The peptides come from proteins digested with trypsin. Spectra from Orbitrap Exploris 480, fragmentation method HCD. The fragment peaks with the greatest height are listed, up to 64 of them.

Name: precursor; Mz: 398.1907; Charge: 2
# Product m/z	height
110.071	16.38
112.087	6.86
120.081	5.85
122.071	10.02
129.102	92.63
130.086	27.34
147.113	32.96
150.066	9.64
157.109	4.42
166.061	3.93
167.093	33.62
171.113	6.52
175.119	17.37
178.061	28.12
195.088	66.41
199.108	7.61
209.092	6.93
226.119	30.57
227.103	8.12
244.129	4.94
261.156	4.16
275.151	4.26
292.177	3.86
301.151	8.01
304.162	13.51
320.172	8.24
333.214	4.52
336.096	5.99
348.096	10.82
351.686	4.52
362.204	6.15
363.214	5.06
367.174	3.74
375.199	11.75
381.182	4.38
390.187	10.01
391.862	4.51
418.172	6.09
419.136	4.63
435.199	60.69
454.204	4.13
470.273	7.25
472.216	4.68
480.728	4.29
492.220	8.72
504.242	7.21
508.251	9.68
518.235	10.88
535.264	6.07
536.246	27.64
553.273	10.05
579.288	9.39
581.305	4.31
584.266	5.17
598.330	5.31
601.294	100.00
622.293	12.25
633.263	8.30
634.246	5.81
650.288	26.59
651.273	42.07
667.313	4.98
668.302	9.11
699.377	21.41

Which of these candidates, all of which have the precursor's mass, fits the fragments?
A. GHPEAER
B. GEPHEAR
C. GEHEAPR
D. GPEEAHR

A, namely GHPEAER. The counts of b and y ions that match are 8 for A, 2 for B, 1 for C and 1 for D.

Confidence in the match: secure
Fragment matches: 601.294: y5; 195.088: b2; 435.199: internal HPEA; 167.093: a2; 175.119: y1; 110.071: imm(H); 304.162: y2; 375.199: y3; 492.220: b5; 301.151: y5 2+; 504.242: y4; 112.087: imm(R-NH3); 584.266: y5-NH3; 157.109: y1-H2O